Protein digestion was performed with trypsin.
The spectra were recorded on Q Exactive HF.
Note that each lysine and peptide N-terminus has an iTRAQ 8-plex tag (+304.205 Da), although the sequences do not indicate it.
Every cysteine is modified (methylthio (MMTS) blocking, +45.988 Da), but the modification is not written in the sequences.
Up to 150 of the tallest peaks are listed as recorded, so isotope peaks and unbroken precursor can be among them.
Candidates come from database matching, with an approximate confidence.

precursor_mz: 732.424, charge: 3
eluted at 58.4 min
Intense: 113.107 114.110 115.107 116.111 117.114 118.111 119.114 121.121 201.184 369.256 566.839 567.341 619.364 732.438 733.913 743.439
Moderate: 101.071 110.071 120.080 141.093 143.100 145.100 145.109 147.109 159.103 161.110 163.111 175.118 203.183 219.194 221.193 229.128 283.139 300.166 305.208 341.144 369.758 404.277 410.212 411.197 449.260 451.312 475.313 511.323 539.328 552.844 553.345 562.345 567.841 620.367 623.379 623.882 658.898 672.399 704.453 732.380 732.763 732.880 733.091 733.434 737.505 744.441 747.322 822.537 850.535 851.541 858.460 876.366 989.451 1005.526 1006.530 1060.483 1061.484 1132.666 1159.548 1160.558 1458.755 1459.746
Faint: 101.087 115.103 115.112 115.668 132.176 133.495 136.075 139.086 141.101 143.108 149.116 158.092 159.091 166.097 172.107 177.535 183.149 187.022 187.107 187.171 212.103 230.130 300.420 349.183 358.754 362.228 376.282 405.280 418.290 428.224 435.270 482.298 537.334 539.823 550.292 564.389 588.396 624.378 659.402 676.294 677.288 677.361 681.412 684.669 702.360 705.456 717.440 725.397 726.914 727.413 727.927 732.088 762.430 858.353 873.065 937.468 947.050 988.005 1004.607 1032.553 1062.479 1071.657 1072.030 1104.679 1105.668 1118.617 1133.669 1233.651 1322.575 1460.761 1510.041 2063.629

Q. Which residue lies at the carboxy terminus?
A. Arginine, R.

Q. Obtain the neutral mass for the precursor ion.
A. The neutral mass is 2194.250 Da, from (m/z − 1.00728) × 3.

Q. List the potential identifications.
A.
1. KPENIFDAPLLSSR - secure

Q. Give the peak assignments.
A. y1 (175.118), y3 (349.183), y6 (672.399), y7 (743.439), y8 (858.460), y9 (1005.526), y10 (1118.617), y13 (1458.755), b1 (737.505), b1^2+ (369.256), b3^2+ (482.298), b4^2+ (539.328), b7^2+ (726.914), b8^2+ (762.430), y1-NH3 (158.092), tag ion (305.208), tag reporter (113.107), tag reporter (114.110), tag reporter (115.103), tag reporter (115.107), tag reporter (115.112), tag reporter (116.111), tag reporter (117.114), tag reporter (118.111), tag reporter (119.114), tag reporter (121.121), b1^2+ iso1 (369.758), b7^2+ iso1 (727.413), y7 iso1 (744.441), y9 iso1 (1006.530), y13 iso1 (1459.746), y13 iso2 (1460.761)

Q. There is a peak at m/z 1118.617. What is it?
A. The ion y10 accounts for m/z 1118.617: the last 10 residues (IFDAPLLSSR), charge 1+.

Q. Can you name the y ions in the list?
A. y1, y3, y6, y7, y8, y9, y10 and y13.